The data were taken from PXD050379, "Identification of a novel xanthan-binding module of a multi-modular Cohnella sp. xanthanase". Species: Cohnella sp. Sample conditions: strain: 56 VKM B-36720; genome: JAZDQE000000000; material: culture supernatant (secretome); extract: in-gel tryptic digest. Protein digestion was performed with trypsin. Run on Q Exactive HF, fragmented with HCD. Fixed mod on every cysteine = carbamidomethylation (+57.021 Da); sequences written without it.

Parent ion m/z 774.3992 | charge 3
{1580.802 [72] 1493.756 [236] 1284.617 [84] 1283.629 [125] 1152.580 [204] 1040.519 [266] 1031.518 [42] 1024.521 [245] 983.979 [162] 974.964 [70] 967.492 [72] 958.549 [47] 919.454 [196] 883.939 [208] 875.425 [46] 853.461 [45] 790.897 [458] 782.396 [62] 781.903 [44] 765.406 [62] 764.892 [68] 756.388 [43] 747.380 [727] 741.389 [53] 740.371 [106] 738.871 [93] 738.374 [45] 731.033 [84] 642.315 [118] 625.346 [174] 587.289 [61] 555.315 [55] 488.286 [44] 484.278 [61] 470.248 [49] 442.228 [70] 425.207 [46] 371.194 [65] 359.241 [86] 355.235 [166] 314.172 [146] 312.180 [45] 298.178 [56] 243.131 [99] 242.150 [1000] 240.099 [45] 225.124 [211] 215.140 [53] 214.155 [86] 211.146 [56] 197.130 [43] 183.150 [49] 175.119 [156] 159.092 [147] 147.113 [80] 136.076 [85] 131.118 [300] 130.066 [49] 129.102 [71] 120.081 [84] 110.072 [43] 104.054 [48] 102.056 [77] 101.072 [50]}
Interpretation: IQLEAWSPLMQGNLDHEALR
Match probability: 99%
Formula: C102H161N29O31S
Monoisotopic mass: 2320.1634 Da
Precursor mass error: +5.3 ppm
Share of listed intensity explained: 81%
Bonds covered: 16 of 19
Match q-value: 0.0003
Residues whose order the peaks leave open: I1-Q2, P8-L9, A18-L19
Annotation:
{1580.802 [72] [y14] 1493.756 [236] [y13] 1284.617 [84] [n/a] 1283.629 [125] [y11] 1152.580 [204] [y10] 1040.519 [266] [y18++] 1031.518 [42] [y18-H2O++] 1024.521 [245] [y9] 983.979 [162] [y17++] 974.964 [70] [y17-H2O++] 967.492 [72] [y8] 958.549 [47] [n/a] 919.454 [196] [y16++] 883.939 [208] [y15++] 875.425 [46] [y15-NH3++] 853.461 [45] [y7] 790.897 [458] [y14++] 782.396 [62] [n/a] 781.903 [44] [n/a] 765.406 [62] [n/a] 764.892 [68] [n/a] 756.388 [43] [n/a] 747.380 [727] [y13++] 741.389 [53] [b6] 740.371 [106] [y6] 738.871 [93] [y13-NH3++] 738.374 [45] [y13-H2O++] 731.033 [84] [n/a] 642.315 [118] [y11++] 625.346 [174] [y5] 587.289 [61] [n/a] 555.315 [55] [b5] 488.286 [44] [y4] 484.278 [61] [b4] 470.248 [49] [int PLMQ] 442.228 [70] [int QLEA] 425.207 [46] [n/a] 371.194 [65] [int QLE] 359.241 [86] [y3] 355.235 [166] [b3] 314.172 [146] [int LEA] 312.180 [45] [n/a] 298.178 [56] [int SPL] 243.131 [99] [n/a] 242.150 [1000] [b2] 240.099 [45] [n/a] 225.124 [211] [b2-NH3] 215.140 [53] [n/a] 214.155 [86] [a2] 211.146 [56] [int PL] 197.130 [43] [n/a] 183.150 [49] [int PL-CO] 175.119 [156] [y1] 159.092 [147] [immonium W] 147.113 [80] [n/a] 136.076 [85] [n/a] 131.118 [300] [n/a] 130.066 [49] [n/a] 129.102 [71] [n/a] 120.081 [84] [n/a] 110.072 [43] [immonium H] 104.054 [48] [immonium M] 102.056 [77] [immonium E] 101.072 [50] [immonium Q]}